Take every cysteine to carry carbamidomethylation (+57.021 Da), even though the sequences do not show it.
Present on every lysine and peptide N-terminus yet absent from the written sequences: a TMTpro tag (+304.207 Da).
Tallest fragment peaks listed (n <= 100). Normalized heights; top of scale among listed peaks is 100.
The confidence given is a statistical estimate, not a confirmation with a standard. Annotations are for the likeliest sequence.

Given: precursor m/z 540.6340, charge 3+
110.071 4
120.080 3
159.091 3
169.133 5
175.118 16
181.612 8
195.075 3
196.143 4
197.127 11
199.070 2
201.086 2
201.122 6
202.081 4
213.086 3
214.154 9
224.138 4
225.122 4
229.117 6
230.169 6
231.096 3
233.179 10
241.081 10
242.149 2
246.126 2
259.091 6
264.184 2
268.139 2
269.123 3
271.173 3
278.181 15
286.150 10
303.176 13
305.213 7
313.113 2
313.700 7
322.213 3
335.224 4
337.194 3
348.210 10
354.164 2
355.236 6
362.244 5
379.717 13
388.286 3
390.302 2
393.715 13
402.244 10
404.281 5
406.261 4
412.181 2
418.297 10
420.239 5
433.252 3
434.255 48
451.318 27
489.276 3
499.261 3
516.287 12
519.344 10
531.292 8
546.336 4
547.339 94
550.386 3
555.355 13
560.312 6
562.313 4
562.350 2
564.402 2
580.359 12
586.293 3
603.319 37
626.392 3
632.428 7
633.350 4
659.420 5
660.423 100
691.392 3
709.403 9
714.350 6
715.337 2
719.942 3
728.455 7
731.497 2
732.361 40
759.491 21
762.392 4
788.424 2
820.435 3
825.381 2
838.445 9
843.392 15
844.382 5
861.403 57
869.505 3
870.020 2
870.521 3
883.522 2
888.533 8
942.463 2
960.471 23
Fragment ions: 175.118 = y1 +R | 303.176 = y2 +Q | 402.244 = y3 +V | 516.287 = y4 +N | 603.319 = y5 +S | 732.361 = y6 +E | 861.403 = y7 +E | 960.471 = y8 +V | 434.255 = b1 +E | 547.339 = b2 +I | 660.423 = b3 +L | 759.491 = b4 +V | 888.533 = b5 +E | 286.150 = y2-NH3 | 499.261 = y4-NH3 | 586.293 = y5-NH3 | 714.350 = y6-H2O | 715.337 = y6-NH3 | 843.392 = y7-H2O | 844.382 = y7-NH3 | 942.463 = y8-H2O | 870.521 = b5-H2O | 406.261 = a1 | 519.344 = a2 | 632.428 = a3 | 731.497 = a4 | 201.122 = internal-VE-CO | 202.081 = internal-SN | 229.117 = internal-VE | 231.096 = internal-EE-CO | 241.081 = internal-EE-H2O | 259.091 = internal-EE | 305.213 = cleaved tag
Candidate peptides:
#1 EILVEESNVQR (confidence 0.99)
Modified residues: only the fixed ones
Theoretical neutral mass: 1618.8851 Da
Precursor mass error: -3.0 ppm
Explained intensity: 63%
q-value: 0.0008
From protein: Serine/threonine-protein phosphatase 4 catalytic subunit (PPP4C, P60510)
Residues: 34-44
Species: Homo sapiens
Order not shown by the fragments: none

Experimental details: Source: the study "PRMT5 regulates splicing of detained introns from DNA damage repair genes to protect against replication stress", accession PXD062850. Organism: Homo sapiens. Urea lysis, reduction and alkylation, chloroform-methanol precipitation, LysC/trypsin digestion, TMT labelling, basic pH reversed-phase fractionation (96 concatenated to 24, 12 analysed), LC-MS/MS on Orbitrap Eclipse. Sample conditions: material: Merkel cell carcinoma cells. Digestion: trypsin. The mass spectrometer used was Orbitrap Eclipse, with HCD as the fragmentation method.